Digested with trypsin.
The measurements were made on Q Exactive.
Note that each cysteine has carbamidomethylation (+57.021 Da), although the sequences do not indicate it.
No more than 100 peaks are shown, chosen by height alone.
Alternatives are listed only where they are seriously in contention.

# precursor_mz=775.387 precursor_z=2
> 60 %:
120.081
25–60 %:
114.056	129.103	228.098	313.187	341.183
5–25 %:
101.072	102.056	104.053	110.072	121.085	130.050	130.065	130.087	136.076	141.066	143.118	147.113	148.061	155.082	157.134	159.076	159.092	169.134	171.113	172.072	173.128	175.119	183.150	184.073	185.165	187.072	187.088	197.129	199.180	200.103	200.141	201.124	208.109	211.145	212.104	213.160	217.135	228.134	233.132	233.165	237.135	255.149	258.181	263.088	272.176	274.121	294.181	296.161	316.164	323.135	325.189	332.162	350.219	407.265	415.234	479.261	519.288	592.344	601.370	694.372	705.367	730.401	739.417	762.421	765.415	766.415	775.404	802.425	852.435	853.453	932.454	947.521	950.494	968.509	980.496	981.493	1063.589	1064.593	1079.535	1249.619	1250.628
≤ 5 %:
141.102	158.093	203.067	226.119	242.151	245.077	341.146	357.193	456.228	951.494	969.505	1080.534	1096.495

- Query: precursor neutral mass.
  Mass (neutral) 1548.759 Da, computed as (m/z − 1.00728) × 2.

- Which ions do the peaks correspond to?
  m/z 147.113: y1
m/z 294.181: y2
m/z 407.265: y3
m/z 694.372: y6
m/z 765.415: y7
m/z 114.056: b1
m/z 228.098: b2
m/z 341.183: b3
m/z 129.103: y1-H2O
m/z 130.087: y1-NH3
m/z 200.103: a2
m/z 313.187: a3
m/z 102.056: imm. E
m/z 120.081: imm. F
m/z 121.085: imm. F 13C
m/z 766.415: y7 13C

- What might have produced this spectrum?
  - [Acetyl]-ANILDSEAGTELFK: 99%

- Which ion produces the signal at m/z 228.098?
  Identity of m/z 228.098: b2 - the first 2 residues (AN), charge 1+.

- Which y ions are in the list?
  y1, y2, y3, y6 and y7.